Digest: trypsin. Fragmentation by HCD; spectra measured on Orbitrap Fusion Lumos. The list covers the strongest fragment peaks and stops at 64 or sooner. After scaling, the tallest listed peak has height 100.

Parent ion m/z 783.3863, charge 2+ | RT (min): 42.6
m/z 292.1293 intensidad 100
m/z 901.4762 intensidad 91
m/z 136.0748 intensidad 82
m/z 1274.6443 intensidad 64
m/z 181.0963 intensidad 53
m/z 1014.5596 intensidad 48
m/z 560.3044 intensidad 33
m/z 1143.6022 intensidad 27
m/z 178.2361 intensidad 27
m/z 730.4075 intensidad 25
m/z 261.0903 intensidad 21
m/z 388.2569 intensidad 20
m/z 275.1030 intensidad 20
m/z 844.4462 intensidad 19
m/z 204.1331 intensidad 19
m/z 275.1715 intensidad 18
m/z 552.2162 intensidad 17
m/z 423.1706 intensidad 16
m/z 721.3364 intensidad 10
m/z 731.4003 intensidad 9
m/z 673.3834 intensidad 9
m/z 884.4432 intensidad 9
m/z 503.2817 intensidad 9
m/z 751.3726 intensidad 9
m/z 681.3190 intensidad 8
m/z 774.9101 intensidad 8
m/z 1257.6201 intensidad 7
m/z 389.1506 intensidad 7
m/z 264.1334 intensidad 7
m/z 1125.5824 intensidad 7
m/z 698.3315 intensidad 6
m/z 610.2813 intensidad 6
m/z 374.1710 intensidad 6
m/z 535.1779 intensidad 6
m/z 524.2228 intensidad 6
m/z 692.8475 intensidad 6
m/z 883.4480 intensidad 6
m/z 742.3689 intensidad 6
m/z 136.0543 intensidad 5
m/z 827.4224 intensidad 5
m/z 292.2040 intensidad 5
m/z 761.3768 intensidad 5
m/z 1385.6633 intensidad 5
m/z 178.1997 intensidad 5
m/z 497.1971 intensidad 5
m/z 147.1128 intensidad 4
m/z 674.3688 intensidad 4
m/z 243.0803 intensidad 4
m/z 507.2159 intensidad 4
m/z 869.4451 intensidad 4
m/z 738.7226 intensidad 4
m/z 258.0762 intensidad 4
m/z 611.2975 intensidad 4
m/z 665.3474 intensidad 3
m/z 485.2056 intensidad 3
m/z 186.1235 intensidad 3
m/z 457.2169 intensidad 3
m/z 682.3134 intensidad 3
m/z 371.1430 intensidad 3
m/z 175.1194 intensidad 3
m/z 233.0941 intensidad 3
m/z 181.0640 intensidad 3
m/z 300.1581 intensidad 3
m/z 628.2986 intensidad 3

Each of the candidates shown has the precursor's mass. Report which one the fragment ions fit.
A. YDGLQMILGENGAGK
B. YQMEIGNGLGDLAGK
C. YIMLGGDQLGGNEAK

It's B: YQMEIGNGLGDLAGK. b and y ions matched in the spectrum: 3 for A, 16 for B and 1 for C.

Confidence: confident, 99%
Matched peaks: 147.1128 = y(1)+; 204.1331 = y(2)+; 275.1715 = y(3)+; 388.2569 = y(4)+; 503.2817 = y(5)+; 560.3044 = y(6)+; 673.3834 = y(7)+; 730.4075 = y(8)+; 844.4462 = y(9)+; 901.4762 = y(10)+; 1014.5596 = y(11)+; 1143.6022 = y(12)+; 1274.6443 = y(13)+; 292.1293 = b(2)+; 423.1706 = b(3)+; 552.2162 = b(4)+; 186.1235 = y(2)-H2O+; 827.4224 = y(9)-NH3+; 884.4432 = y(10)-NH3+; 1125.5824 = y(12)-H2O+; 1257.6201 = y(13)-NH3+; 1385.6633 = y(14)-NH3+; 692.8475 = y(14)-H2O++; 275.1030 = b(2)-NH3+; 264.1334 = a(2)+; 233.0941 = int. ME-CO; 243.0803 = int. ME-H2O; 261.0903 = int. ME; 300.1581 = int. EIG; 389.1506 = int. QME; 136.0748 = Y immonium